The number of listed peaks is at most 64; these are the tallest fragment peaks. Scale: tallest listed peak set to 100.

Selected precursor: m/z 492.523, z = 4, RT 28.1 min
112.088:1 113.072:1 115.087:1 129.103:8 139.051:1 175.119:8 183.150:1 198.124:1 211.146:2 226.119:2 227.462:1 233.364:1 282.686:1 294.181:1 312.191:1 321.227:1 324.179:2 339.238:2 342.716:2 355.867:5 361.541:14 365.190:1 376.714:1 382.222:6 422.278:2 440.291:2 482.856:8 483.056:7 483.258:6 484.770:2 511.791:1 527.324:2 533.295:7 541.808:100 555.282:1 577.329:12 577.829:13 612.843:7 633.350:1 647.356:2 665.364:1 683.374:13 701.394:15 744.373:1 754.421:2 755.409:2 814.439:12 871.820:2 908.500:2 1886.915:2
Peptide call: (ac)-KPLTSSSAAPQRPISTQR
Certainty: 0.90
Not ruled out: none found
Elemental formula: C83H143N27O28 | Theoretical neutral mass: 1966.0596 Da | Bond coverage: 5 of 17 | Protein match: Microtubule-associated protein RP/EB family member 1 (MAPRE1, Q15691) | Residues: 151-168 | Precursor neutral mass: 1966.063 Da | Order not shown by the fragments: K1-S7, P10-R12, P13-Q17
Peak identities:
112.088,imm R-NH3
175.119,y1
183.150,int(PL-CO)
198.124,int(PQ-CO)
211.146,int(PL)
226.119,int(PQ)
294.181,int(PLT-H2O)
312.191,int(PLT)
361.541,y9 3+
382.222,int(PQR)
483.258,b10-NH3 2+
484.770,y8-NH3 2+
533.295,y9-NH3 2+
541.808,y9 2+
577.329,y10 2+
577.829,y10 2+ iso1
612.843,y11 2+
647.356,y12-H2O 2+
683.374,y6-H2O
701.394,y6
814.439,b8

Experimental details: The biological source of the sample is Homo sapiens. Cleaved with trypsin. Ions fragmented via HCD.